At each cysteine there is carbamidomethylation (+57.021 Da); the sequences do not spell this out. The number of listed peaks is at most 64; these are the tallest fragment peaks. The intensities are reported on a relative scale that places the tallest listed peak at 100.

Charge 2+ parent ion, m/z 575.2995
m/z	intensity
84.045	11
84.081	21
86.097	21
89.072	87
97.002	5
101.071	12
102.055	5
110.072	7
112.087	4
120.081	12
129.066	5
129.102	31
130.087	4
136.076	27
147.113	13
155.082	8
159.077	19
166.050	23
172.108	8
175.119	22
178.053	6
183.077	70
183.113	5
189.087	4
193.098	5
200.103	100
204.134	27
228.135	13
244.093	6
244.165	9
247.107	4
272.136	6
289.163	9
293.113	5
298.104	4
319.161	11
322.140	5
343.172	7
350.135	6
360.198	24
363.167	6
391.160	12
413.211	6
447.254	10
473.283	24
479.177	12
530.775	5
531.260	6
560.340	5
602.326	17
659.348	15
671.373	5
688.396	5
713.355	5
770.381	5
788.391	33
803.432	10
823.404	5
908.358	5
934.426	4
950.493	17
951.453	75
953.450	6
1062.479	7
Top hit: AQFDQLKDGK (high, 99%)
Formula: C50H80N14O17 | Precursor error: +1.6 ppm | Explained intensity: 42% | Bonds covered: 8 of 9 | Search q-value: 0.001 | From protein: Plectin (Plec, Q9QXS1) | Residues: 3470-3479 | Species: Mus musculus | Order not shown by the fragments: A1-Q2
Fragment ions: [(147.113, "y1+"), (204.134, "y2+"), (319.161, "y3+"), (447.254, "y4+"), (560.340, "y5+"), (688.396, "y6+"), (803.432, "y7+"), (950.493, "y8+"), (200.103, "b2+"), (129.102, "y1-H2O+"), (130.087, "y1-NH3+"), (671.373, "y6-NH3+"), (530.775, "y9-H2O++"), (183.077, "b2-NH3+"), (172.108, "a2+"), (391.160, "internal QFD"), (84.045, "Q-NH3 immonium"), (84.081, "K-NH3 immonium"), (86.097, "L/I immonium"), (101.071, "Q immonium"), (120.081, "F immonium")]

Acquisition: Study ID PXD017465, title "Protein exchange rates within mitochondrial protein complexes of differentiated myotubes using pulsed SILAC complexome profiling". The sample was obtained from Mus musculus. Mitochondria isolated, digitonin-solubilised, blue native PAGE, 48 gel slices, in-gel trypsin digestion, LC-MS/MS on Q Exactive, MaxQuant iBAQ. Sample conditions: strain: C2C12; material: differentiated myotubes, mitochondrial fraction; treatment: pulsed SILAC heavy arginine and lysine; time: 6 hours labelling. Protein cleavage by trypsin. Instrument: Q Exactive; fragmentation: HCD.